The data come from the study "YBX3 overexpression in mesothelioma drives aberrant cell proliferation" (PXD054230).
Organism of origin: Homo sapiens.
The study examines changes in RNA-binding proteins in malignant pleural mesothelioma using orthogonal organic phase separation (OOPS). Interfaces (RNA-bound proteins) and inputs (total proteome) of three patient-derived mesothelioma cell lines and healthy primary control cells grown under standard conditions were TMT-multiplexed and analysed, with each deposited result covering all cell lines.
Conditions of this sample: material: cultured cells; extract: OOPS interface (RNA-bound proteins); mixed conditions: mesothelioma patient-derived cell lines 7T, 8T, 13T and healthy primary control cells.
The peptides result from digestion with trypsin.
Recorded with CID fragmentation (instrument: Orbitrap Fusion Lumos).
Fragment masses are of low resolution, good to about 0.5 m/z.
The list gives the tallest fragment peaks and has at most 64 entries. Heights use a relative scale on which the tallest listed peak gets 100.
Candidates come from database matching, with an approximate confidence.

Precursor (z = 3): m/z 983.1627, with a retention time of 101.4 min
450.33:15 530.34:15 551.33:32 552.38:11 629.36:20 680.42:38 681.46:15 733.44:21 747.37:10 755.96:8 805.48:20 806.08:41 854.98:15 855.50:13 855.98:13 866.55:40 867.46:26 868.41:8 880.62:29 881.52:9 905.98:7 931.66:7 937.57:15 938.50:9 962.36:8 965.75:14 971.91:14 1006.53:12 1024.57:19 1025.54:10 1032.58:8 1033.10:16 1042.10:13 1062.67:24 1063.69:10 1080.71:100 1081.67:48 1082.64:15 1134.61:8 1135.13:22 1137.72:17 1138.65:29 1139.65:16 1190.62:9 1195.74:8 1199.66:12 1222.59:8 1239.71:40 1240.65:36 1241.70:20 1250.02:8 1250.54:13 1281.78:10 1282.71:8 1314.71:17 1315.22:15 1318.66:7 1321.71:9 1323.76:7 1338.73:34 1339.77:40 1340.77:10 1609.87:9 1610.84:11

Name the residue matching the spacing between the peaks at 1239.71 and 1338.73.
Subtraction gives 99.02, which matches the residue mass of valine (V) (99.07).

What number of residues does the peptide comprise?
Peptide length = 25 residues.

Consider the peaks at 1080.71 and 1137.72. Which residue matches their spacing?
Taking the difference yields 57.01, in agreement with glycine (G), residue mass 57.02.

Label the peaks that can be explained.
b7 (1080.71); b7 iso1 (1081.67); y10 (1239.71); y6 (866.55); y5 (680.42); y10 iso1 (1240.65); y11 (1338.73); y4 (551.33); y9 (1138.65); b5 (880.62); y6 iso1 (867.46); b7-H2O (1062.67); b4 (733.44); y14^2 or b14^2 (805.48); y8 (1024.57); b8 (1137.72); y9 iso1 (1139.65); y3 (450.33); y5 iso1 (681.46); y7 (937.57); b15^2 (854.98); y4 iso1 (552.38); b10 (1281.78); b7-H2O iso1 (1063.69); y8 iso1 (1025.54); y14 or b14 (1609.87); y7 iso1 (938.50); y11-NH3 (1321.71); b5 iso1 (881.52); b19-H2O^2 (1032.58); b20^2 (1134.61); b13^2 (755.96); b22^2 (1250.02); b10 iso1 (1282.71); y17^2 (905.98)

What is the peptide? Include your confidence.
(tmtpro)-SLDIFTVGGSGDGVVTNSAWETFQR
Posterior probability: 0.99

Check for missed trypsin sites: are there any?
It has none.

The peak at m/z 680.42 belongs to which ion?
What appears at m/z 680.42 is y5, namely the last 5 residues (ETFQR), charge 1+.